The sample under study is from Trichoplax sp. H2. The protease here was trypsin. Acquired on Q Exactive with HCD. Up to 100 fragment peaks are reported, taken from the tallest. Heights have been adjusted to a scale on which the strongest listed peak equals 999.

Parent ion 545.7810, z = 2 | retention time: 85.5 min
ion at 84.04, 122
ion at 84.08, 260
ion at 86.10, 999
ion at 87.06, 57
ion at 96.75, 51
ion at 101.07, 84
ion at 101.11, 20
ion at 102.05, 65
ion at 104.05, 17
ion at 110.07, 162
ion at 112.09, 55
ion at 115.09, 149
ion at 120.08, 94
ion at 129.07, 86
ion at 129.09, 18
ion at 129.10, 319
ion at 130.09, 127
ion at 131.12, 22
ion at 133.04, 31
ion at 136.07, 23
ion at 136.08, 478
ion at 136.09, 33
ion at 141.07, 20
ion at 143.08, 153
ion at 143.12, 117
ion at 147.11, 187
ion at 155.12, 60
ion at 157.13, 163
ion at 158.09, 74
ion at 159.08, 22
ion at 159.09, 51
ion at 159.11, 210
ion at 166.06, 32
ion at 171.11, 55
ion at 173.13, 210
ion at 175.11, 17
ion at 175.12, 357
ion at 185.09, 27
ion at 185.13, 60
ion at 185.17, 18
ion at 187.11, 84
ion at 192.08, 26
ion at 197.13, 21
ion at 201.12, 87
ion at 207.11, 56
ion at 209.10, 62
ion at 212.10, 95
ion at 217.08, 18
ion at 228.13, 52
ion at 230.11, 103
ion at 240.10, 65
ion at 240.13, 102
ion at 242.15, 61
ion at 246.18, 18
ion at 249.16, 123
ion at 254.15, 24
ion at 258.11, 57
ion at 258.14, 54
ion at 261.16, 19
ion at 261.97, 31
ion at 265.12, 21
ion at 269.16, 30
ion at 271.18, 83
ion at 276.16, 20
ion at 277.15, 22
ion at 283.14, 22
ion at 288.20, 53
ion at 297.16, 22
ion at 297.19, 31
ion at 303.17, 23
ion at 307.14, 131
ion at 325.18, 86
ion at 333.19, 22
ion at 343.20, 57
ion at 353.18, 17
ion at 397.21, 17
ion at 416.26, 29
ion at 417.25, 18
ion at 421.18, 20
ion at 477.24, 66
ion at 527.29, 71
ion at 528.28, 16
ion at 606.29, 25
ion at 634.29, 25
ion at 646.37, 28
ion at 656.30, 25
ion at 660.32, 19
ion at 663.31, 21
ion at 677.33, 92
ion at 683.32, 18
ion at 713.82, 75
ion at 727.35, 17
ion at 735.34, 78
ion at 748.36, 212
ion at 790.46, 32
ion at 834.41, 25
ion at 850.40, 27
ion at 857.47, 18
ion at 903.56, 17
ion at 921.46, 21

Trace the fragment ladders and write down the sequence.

Neutral mass 1089.547 Da (precursor m/z 545.7810, 2+).

The y ions, taken from the C-terminus, build up from water plus a proton (19.018):
y1 147.11: +128.09 = K
y2 307.14: +160.03 = C(+57.02)
y4 477.24: +170.10 = a gap consistent with A + V, or G + L/I
y5 606.29: +129.05 = E
y6 677.33: +71.04 = A
y7 748.36: +71.03 = A
What is left from the last y ion to MH+: 342.19 = a gap consistent with R + W

b series from the N-terminal end, starting value H+ (1.007):
b2 143.08: +142.07 = a gap consistent with A + A
b3 230.11: +87.03 = S
b4 343.20: +113.09 = L/I

Partial sequence: [gap 142.07]SLAAE[gap 170.10]C[+57.0215]K. L stands for leucine or isoleucine, which have the same mass.

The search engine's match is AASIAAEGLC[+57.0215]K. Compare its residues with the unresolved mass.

- AA: calculated 142.074, observed 142.07
- GL: calculated 170.106, observed 170.10
The peptide's calculated mass is 1089.549 Da.

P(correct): 0.99
Peak annotations: 147.11 y1; 307.14 y2; 477.24 y4; 606.29 y5; 677.33 y6; 748.36 y7; 143.08 b2; 230.11 b3; 343.20 b4; 129.10 y1-H2O; 130.09 y1-NH3; 212.10 b3-H2O; 325.18 b4-H2O; 115.09 a2; 240.10 internal AEG-H2O; 258.11 internal AEG; 84.04 E-H2O immonium; 84.08 K-NH3 immonium; 86.10 L/I immonium; 101.11 K immonium; 102.05 E immonium; 133.04 C(cam) immonium